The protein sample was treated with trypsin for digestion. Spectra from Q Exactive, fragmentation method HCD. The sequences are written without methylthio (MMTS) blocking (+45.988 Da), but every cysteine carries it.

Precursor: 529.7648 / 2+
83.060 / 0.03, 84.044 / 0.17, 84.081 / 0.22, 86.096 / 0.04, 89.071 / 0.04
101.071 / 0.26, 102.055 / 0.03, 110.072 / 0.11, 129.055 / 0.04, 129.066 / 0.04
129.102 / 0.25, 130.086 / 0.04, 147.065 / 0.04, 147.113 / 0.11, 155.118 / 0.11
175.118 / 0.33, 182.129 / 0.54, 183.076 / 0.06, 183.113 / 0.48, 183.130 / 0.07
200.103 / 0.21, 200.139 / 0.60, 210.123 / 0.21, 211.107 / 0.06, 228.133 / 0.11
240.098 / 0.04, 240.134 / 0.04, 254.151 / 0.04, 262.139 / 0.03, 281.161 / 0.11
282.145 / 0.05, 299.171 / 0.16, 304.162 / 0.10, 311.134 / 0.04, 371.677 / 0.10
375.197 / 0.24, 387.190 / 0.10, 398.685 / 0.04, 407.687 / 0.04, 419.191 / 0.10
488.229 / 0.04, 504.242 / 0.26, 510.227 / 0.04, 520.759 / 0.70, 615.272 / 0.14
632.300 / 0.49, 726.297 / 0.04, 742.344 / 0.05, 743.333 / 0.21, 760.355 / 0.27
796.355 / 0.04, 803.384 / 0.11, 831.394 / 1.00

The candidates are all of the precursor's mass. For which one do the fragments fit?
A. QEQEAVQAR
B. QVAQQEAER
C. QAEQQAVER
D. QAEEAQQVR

B

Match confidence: 0.99
Fragment matches:
- y1, 175.118
- y2, 304.162
- y3, 375.197
- y4, 504.242
- y5, 632.300
- y6, 760.355
- y7, 831.394
- b2, 228.133
- b3, 299.171
- y5-NH3, 615.272
- y6-H2O, 742.344
- y6-NH3, 743.333
- y6-H2O++, 371.677
- y7-NH3++, 407.687
- b2-H2O, 210.123
- b2-NH3, 211.107
- b3-H2O, 281.161
- b3-NH3, 282.145
- a1, 101.071
- a2, 200.139
- prec-H2O++, 520.759
- int AQ, 200.103
- immonium E-H2O, 84.044
- immonium E, 102.055